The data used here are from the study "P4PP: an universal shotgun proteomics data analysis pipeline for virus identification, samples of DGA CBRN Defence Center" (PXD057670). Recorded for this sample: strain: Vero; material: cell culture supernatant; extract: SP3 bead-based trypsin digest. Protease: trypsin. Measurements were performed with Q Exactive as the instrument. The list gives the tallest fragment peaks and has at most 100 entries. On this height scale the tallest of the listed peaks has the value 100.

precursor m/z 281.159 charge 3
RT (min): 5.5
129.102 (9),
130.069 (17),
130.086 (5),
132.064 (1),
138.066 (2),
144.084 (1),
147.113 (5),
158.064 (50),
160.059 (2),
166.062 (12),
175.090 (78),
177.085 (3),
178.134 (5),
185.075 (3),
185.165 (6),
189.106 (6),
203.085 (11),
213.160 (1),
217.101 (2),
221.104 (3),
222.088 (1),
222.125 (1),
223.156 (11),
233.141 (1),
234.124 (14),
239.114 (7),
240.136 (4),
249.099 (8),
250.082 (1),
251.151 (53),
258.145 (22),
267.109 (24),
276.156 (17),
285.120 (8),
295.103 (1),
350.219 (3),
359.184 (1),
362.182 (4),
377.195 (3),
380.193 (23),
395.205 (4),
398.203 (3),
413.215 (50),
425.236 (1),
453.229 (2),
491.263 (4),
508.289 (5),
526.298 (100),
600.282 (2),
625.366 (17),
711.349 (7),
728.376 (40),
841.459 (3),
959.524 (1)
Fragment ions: y4 526.298 | CV-28 internal 175.090 | LH internal 251.151 | y3 413.215 | y6 728.376 | HE internal 267.109 | LHE internal 380.193 | y2-18 258.145 | y2 276.156 | y2-17^2 130.069 | y5 625.366 | LH-28 internal 223.156 | CV internal 203.085 | y1-18 129.102 | HE-18 internal 249.099 | y6-17 711.349 | HE-28 internal 239.114 | a2 189.106 | VL-28 internal 185.165 | y1-17 130.086 | y4-18 508.289 | y1 147.113 | y3-18 395.205 | LHE-18 internal 362.182 | precursor 841.459 | VLH internal 350.219 | b2 217.101 | CVLH internal 453.229 | VL internal 213.160
Proposed peptides:
  LCVLHEK: high, 99%
PTMs: none; Calculated monoisotopic mass: 840.4528 Da; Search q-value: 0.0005